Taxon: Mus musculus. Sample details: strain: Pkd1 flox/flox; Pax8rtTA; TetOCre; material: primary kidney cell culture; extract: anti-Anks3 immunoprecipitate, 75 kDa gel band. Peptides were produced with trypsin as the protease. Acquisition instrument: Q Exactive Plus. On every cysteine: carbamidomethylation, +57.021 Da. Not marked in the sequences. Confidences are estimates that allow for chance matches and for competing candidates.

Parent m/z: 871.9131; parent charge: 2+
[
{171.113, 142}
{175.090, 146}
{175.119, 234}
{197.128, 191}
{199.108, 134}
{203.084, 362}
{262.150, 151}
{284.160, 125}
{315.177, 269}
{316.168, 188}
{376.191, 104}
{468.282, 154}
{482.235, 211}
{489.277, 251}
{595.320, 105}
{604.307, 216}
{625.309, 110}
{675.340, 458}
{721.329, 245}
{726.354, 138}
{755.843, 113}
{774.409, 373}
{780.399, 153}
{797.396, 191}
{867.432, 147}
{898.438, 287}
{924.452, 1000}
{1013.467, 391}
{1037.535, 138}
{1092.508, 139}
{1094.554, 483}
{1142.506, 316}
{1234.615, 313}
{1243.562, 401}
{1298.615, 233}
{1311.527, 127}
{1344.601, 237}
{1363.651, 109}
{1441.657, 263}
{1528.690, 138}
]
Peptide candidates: {"MALEGM[+15.9949]GIGSGQLGYSR": 0.99}
Elemental formula: C72H119N21O25S2 | Monoisotopic mass: 1741.8127 Da | Bond coverage: 12 of 16 | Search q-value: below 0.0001 | Source protein: Epsin-3 (Epn3, Q91W69) | Protein positions: 154-170 | Species: Mus musculus
Fragment ions: 924.452: y9 | 1094.554: y11 | 203.084: b2 | 1234.615: y13-CH4SO | 175.119: y1 | 1298.615: y13 | 482.235: y4 | 316.168: b3 | 780.399: y7 | 262.150: y2 | 867.432: y8 | 175.090: a2 | 171.113: internal-GI | 1037.535: y10 | 1363.651: y14-CH4SO | 595.320: y5